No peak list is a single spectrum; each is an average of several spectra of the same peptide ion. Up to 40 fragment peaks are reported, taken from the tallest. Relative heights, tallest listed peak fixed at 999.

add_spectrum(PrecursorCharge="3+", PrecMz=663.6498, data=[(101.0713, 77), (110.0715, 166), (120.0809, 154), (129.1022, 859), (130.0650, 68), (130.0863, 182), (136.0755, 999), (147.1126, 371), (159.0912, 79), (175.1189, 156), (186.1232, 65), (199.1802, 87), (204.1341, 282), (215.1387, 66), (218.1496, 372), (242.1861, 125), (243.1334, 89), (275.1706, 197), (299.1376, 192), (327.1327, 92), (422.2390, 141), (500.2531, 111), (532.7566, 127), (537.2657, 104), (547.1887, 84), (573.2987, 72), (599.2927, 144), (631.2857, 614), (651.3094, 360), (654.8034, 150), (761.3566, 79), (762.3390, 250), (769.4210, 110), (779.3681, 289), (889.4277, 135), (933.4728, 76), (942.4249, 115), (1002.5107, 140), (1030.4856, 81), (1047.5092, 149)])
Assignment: LKLEYDGNNYQNDFAGK (very strong, 99%)
Share of listed intensity explained: 64%
Protein: Uncharacterized lipoprotein GfcD (gfcD, P75882)
Location: 220-236
Taxon: Escherichia coli
Residues whose order the peaks leave open: L1-K2, L3-N8
Marked peaks: 136.08 -> imm Y, 129.10 -> y1-H2O, 147.11 -> y1, 651.31 -> y6, 779.37 -> y7, 204.13 -> y2, 762.34 -> y7-NH3, 275.17 -> y3, 130.09 -> y1-NH3, 120.08 -> imm F, 1047.51 -> b9, 422.24 -> y4, 242.19 -> b2, 942.42 -> y8, 537.27 -> y5, 243.13 -> internal LE, 1030.49 -> b9-NH3, 761.36 -> y7-H2O, 101.07 -> imm Q, 933.47 -> b8, 215.14 -> internal LE-CO, 186.12 -> y2-H2O

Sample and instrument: The origin of the sample is Escherichia coli. The fragmentation method was HCD.